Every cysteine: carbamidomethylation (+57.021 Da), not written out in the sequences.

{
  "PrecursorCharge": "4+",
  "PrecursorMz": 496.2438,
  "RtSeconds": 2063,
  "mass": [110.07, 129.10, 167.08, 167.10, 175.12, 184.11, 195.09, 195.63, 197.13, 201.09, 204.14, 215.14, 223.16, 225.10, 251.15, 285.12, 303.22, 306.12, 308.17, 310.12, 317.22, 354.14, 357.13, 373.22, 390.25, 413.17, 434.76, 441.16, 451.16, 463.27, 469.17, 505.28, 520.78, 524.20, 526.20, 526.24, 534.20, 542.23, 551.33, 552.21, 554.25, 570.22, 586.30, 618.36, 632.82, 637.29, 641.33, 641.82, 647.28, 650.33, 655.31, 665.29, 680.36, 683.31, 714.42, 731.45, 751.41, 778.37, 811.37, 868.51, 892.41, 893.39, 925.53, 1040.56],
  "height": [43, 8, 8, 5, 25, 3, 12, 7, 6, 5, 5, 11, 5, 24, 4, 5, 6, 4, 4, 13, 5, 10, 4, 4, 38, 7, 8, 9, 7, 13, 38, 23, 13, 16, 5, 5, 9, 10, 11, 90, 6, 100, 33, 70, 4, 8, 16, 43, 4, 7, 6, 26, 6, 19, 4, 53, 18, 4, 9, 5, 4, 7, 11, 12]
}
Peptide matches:
1) HSEDTLQMDGHILDSKR	almost certain, 99%
Theoretical neutral mass: 1980.9323 Da | Backbone bonds with an ion: 15 of 16 | Neutral mass: 1980.946 Da
Assignments: 570.22 [b5]; 552.21 [b5-H2O]; 618.36 [y5]; 731.45 [y6]; 110.07 [H immonium]; 641.82 [y11-NH3++]; 469.17 [b4]; 390.25 [y3]; 586.30 [y10++]; 665.29 [b6-H2O]; 175.12 [y1]; 225.10 [b2]; 505.28 [y4]; 683.31 [b6]; 641.33 [y11-H2O++]; 310.12 [DGH internal]; 520.78 [y9++]; 463.27 [y8++]; 1040.56 [y9]; 195.09 [GH internal]; 925.53 [y8]; 215.14 [TL internal]; 542.23 [a5]; 354.14 [b3]; 811.37 [b7]; 441.16 [MDGH internal]; 434.76 [y7++]; 650.33 [y11++]; 195.63 [y3++]; 451.16 [b4-H2O]; 655.31 [a6]; 197.13 [TL-H2O internal]; 303.22 [y2]; 868.51 [y7]; 223.16 [HI-CO internal]; 167.10 [GH-CO internal]; 714.42 [y6-NH3]; 373.22 [y3-NH3]; 251.15 [HI internal]; 308.17 [GHI internal]

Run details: In terms of species, the sample is from Homo sapiens. These are HCD spectra.